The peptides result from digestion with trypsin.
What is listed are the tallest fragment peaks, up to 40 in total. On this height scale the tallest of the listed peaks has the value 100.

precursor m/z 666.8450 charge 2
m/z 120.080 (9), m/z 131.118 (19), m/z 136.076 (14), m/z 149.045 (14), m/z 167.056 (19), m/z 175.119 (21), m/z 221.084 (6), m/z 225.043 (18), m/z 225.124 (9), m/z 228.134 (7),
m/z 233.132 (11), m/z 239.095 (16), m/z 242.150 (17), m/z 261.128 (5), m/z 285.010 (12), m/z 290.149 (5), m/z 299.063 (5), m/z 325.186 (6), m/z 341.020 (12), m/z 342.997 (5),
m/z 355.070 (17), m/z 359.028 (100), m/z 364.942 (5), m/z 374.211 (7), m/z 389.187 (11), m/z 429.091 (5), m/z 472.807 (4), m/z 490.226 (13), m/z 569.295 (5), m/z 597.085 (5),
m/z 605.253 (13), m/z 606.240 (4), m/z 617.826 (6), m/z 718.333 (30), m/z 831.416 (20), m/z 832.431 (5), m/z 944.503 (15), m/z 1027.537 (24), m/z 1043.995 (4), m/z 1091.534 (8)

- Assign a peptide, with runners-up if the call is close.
  #1 LQM(ox)LIIDEADR | 99%

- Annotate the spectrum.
  718.33: y6, 1027.54: y9-CH4SO, 175.12: y1, 831.42: y7, 242.15: b2, 944.50: y8, 490.23: y4, 605.25: y5, 389.19: b3, 225.12: b2-NH3, 1091.53: y9, 374.21: int. M(ox)LI, 325.19: b3-CH4SO, 290.15: y2

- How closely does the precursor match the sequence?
  By calculation the m/z is 666.8450, which means an error of 0.0 ppm.

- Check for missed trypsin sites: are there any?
  Zero missed sites.

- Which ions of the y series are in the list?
  y1, y2, y4, y5, y6, y7, y8 and y9.

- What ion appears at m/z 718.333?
  m/z 718.333 = y6; the last 6 residues (IDEADR), charge 1+.